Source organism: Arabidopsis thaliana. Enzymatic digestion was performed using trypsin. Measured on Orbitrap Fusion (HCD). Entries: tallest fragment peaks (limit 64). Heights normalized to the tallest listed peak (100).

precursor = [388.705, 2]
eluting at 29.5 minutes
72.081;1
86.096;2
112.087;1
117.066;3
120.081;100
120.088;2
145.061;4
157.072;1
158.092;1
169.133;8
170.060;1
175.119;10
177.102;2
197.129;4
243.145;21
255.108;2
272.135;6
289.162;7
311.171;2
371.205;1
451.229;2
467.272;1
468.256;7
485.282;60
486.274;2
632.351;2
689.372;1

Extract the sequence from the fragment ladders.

At charge 2+, a precursor m/z of 388.705 gives a neutral mass of 775.395 Da.

y ladder as read from the C-terminus, with water plus a proton (19.018) as the base:
y1 175.119: +156.101 = R
y2 289.162: +114.043 = N
y4 485.282: +196.120 = possibly P + V (order not shown)
y5 632.351: +147.069 = F
y6 689.372: +57.021 = G
Step from the last y ion to MH+: 87.03 = S

These singly charged ions give only part of the sequence: SGF<196.120>NR.

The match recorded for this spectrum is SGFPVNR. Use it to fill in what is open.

The gap of 196.120 is PV, calculated 196.121.
Whole peptide: calculated 775.398 Da, measured 775.395.

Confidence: high
Fragment annotation: 175.12 y1 +R | 289.16 y2 +N | 485.28 y4 +PV | 243.15 y4^2 | 632.35 y5 +F | 689.37 y6 +G | 145.06 b2 +SG | 158.09 y1-17 | 272.14 y2-17 | 371.21 y3-17 | 467.27 y4-18 | 468.26 y4-17 | 117.07 a2 | 169.13 int PV-28 | 197.13 int PV | 311.17 int PVN | 72.08 Imm-V | 112.09 Imm-R-17 | 120.08 Imm-F